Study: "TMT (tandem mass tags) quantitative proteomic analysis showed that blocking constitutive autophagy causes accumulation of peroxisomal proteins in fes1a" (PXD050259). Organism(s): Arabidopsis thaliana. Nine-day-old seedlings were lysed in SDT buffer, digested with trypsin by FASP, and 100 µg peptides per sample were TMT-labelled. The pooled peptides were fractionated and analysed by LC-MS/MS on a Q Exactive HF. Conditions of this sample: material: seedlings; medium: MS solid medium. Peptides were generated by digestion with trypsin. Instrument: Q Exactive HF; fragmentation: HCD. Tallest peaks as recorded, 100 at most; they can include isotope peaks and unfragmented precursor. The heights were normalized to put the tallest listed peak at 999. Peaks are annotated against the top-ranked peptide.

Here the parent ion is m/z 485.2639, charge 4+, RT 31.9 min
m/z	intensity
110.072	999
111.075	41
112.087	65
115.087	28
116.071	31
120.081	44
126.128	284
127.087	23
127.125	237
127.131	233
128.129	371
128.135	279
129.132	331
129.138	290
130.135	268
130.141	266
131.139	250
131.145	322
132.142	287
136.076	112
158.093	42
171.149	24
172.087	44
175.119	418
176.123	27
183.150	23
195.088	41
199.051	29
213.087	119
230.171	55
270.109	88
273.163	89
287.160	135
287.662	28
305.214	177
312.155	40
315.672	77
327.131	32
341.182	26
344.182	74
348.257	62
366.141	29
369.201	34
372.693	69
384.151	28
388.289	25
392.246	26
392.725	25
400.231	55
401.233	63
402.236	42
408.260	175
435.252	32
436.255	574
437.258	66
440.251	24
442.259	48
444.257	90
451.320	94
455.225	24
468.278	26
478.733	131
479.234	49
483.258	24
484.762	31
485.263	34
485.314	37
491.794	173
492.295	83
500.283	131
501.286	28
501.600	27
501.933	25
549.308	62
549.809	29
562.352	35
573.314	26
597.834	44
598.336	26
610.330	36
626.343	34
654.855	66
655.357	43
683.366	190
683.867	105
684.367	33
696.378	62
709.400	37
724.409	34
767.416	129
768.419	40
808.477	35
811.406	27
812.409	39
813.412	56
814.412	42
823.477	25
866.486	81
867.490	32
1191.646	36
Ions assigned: y(1) +R at 175.119 | y(4) +PLD at 500.283 | y(7)++ +AGR at 392.725 | y(8)++ +V at 442.259 | y(9)++ +V at 491.794 | y(10)++ +D at 549.308 | y(11)++ +P at 597.834 | y(12)++ +G at 626.343 | y(13)++ +G at 654.855 | y(14)++ +G at 683.366 | y(15)+++ +H at 501.600 | b(1) +[TMTpro]-M at 436.255 | b(2) +H at 573.314 | b(2)++ at 287.160 | b(3)++ +G at 315.672 | b(4)++ +G at 344.182 | b(5)++ +G at 372.693 | b(7)++ +PD at 478.733 | y(1)-NH3 at 158.093 | y(4)-NH3 at 483.258 | y(6)-NH3 at 696.378 | y(7)-NH3 at 767.416 | y(8)-NH3 at 866.486 | a(1) at 408.260 | prec++++ at 485.263 | internal HG at 195.088 | internal PD at 213.087 | internal GPD at 270.109 | internal PDV at 312.155 | internal GGPD at 327.131 | imm H at 110.072 | imm R-NH3 at 112.087 | cleaved tag at 305.214 | reporter ion at 126.128 | reporter ion at 127.125 | reporter ion at 127.131 | reporter ion at 128.129 | reporter ion at 128.135 | reporter ion at 129.132 | reporter ion at 129.138 | reporter ion at 130.135 | reporter ion at 130.141 | reporter ion at 131.139 | reporter ion at 131.145 | reporter ion at 132.142 | imm H iso1 at 111.075 | y(1) iso1 at 176.123 | b(2)++ iso1 at 287.662 | b(1) iso1 at 437.258 | b(7)++ iso1 at 479.234 | y(9)++ iso1 at 492.295 | y(4) iso1 at 501.286 | y(15)+++ iso1 at 501.933 | y(10)++ iso1 at 549.809 | y(11)++ iso1 at 598.336 | y(13)++ iso1 at 655.357 | y(14)++ iso1 at 683.867 | y(14)++ iso2 at 684.367 | y(7)-NH3 iso1 at 768.419 | y(8)-NH3 iso1 at 867.490
Best hit: [TMTpro]-MHGGGPDVVAGRPLDR - 0.99
PTMs: a TMTpro tag on the N-terminus; Theoretical neutral mass: 1937.0226 Da; Precursor error: +2.0 ppm; Explained intensity: 84%; Order not fixed by the main ion series: A10-R12, P13-D15